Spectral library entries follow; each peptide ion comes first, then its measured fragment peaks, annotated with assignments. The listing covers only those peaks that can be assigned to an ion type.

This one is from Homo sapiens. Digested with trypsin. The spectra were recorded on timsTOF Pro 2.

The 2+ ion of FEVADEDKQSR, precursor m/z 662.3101
277.120 8 = b2+
390.207 5 = y3+
524.255 24 = y9++
588.774 15 = y10++
633.327 17 = y5+
762.371 23 = y6+
806.322 6 = b7+
877.393 59 = y7+
948.429 100 = y8+
1047.492 48 = y9+
Match probability: 0.99